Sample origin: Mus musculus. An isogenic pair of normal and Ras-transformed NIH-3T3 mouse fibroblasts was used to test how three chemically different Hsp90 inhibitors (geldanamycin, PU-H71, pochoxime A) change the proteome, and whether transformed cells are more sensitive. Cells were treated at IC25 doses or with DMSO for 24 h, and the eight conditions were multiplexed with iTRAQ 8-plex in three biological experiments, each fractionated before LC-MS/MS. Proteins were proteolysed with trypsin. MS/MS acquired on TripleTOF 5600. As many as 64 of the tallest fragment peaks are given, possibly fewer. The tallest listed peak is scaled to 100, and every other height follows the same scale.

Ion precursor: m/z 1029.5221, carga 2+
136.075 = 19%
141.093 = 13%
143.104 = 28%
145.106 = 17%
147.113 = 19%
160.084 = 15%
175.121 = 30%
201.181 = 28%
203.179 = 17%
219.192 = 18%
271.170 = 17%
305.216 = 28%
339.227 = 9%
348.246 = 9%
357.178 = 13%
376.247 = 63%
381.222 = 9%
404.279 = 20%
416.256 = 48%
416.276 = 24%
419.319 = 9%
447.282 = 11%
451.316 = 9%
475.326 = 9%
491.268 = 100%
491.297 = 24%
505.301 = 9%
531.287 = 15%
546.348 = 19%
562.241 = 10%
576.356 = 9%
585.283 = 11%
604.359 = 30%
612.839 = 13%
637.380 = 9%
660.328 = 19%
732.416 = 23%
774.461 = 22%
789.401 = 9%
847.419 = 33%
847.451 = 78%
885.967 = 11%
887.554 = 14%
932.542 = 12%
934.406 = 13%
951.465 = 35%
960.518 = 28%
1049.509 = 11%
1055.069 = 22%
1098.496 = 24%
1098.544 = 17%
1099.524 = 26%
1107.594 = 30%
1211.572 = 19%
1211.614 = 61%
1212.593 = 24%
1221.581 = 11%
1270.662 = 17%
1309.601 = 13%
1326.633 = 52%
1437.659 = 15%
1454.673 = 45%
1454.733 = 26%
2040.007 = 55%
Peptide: [iTRAQ8plex]-ADIQDIFYQEDQIR 99%
Modified residues: an iTRAQ 8-plex tag on the N-terminus
Molecular formula: C84[13C]7H140N23[15N]O30
Precursor mass error: -3.7 ppm
Intensity explained: 50%
Bond coverage: 12 of 13
Source protein: Small ribosomal subunit protein mS23 (Mrps23, Q8VE22)
Location: 58-71
Measured neutral mass: 2057.030 Da
Residues the ladder does not order: Q12-I13
Labelled peaks:
immonium Y: 136.075
y1: 175.121
DIQ internal: 357.178
b1: 376.247
y3: 416.256
b2: 491.268
y4: 531.287
a3: 576.356
b3: 604.359
y5: 660.328
b4: 732.416
b5: 847.451
y7: 951.465
b6: 960.518
b7: 1107.594
y9: 1211.614
b8: 1270.662
y10-17: 1309.601
y10: 1326.633
y11-17: 1437.659
y11: 1454.673